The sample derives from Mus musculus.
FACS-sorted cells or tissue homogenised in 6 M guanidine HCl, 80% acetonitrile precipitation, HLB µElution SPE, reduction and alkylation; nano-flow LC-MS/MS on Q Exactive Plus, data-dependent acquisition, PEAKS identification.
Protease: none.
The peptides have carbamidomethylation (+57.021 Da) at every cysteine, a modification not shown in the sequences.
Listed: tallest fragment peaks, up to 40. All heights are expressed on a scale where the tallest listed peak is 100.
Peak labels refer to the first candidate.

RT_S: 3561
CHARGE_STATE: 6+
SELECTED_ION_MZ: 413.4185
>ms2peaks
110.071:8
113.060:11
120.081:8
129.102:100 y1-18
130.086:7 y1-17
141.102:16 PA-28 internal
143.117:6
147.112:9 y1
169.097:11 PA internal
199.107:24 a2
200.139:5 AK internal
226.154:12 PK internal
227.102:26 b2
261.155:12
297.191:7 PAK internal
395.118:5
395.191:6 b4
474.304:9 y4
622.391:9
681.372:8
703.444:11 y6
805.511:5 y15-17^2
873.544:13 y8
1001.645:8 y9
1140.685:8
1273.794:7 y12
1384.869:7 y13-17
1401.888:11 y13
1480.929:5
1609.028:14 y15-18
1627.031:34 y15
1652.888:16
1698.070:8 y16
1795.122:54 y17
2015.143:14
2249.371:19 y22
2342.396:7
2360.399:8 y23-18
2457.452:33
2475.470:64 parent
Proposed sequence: PEPAKSAPAPKKGSKKAVTKAQKK, 99%
Modified residues: none | Elemental formula: C110H195N33O31 | Error: -0.9 ppm | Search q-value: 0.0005